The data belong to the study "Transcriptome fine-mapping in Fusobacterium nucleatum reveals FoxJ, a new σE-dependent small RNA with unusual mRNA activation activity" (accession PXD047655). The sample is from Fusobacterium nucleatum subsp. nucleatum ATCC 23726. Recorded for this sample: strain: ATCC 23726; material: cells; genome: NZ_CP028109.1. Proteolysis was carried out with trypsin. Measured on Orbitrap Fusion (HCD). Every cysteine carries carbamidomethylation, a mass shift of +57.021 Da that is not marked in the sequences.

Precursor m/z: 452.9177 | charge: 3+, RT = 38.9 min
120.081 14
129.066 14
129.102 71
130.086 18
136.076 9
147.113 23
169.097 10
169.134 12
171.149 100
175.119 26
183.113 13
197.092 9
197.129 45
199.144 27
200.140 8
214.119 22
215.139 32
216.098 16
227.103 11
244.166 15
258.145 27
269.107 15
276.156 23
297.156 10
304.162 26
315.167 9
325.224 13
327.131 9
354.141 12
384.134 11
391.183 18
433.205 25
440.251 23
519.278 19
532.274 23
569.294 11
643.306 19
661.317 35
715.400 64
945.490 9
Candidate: VVVNTEPVKDEK 99%
Calculated mass: 1355.7296 Da
Explained intensity: 52%
Bond coverage: 7 of 11
From protein: Protein translocase subunit SecA (secA, Q8RI93)
Taxon: Fusobacterium nucleatum
Residues the ladder does not order: V3-N4, T5-E6, P7-V8
Fragment assignments: 129.102 (y1-H2O); 130.086 (y1-NH3); 147.113 (y1); 171.149 (a2); 199.144 (b2); 258.145 (y2-H2O); 276.156 (y2); 297.156 (internal VNT-H2O); 315.167 (internal VNT); 325.224 (internal PVK); 391.183 (y3); 440.251 (internal PVKD); 519.278 (y4); 569.294 (internal PVKDE); 715.400 (y6); 945.490 (y8)